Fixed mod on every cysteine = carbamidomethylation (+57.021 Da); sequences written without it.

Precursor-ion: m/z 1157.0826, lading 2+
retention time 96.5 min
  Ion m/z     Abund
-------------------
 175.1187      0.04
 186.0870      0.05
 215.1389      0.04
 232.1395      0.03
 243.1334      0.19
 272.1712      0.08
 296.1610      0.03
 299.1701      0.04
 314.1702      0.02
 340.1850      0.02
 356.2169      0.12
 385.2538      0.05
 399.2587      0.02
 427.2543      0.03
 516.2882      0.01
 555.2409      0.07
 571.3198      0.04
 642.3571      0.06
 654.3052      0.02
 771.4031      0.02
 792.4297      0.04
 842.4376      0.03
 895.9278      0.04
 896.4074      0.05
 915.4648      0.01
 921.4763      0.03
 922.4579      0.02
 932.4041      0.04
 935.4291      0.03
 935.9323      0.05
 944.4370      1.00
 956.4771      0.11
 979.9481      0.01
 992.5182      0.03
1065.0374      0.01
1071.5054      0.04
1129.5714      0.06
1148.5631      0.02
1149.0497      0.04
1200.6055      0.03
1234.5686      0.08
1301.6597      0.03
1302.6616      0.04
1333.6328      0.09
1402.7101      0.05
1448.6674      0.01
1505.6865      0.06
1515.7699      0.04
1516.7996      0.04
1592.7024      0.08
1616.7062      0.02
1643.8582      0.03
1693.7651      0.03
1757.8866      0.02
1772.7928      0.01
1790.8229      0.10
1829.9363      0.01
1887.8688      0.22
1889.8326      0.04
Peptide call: ANLADANGALTTAHAEYINAVGR
Assignment confidence: 99%
PTMs: none | Calculated monoisotopic mass: 2312.1509 Da | Precursor mass error: -0.1 ppm | Share of listed intensity explained: 16% | Bond coverage: 15 of 22 | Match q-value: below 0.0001 | Protein match: Type I secretion outer membrane protein, TolC family (SPO1240, Q5LU19) | Protein's organism: Ruegeria pomeroyi | Measured neutral mass: 2312.151 Da | Residues the ladder does not order: A1-N2, A4-A6, G8-A9, Y17-I18, N19-V21
Matched peaks:
y10 1129.5714
y13 1402.7101
b2 186.0870
b3 299.1701
y7 792.4297
y1 175.1187
y12 iso1 1302.6616
y14 1515.7699
y9 992.5182
y16 1643.8582
y12 1301.6597
y8 921.4763
y11 1200.6055
y2 232.1395
y17 1757.8866
prec-NH3++ 1148.5631
y5 516.2882
Further peaks fit a co-eluting peptide: LELAPPTSGDVYDNAEAGEIPR/2 at m/z 1157.56, with b2 243.1334, y2 272.1712, b3 356.2169, y3 385.2538, b4 427.2543, y5 571.3198, y6 642.3571, y7 771.4031, y8 842.4376, y9 956.4771, y10 1071.5054, y11 1234.5686, y12 1333.6328, y13 1448.6674, y14 1505.6865, y16 1693.7651, y17 1790.8229, y18 1887.8688

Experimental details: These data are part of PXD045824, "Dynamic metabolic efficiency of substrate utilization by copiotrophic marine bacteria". Species in the dataset: Alteromonas macleodii and Ruegeria pomeroyi DSS-3. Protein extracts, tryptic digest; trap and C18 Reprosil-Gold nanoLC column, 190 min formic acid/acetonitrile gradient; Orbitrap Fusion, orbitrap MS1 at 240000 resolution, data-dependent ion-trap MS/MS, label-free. The sample: strain: DSS-3; material: cells; medium: acetate. Proteolysis: trypsin. Instrument: Orbitrap Fusion.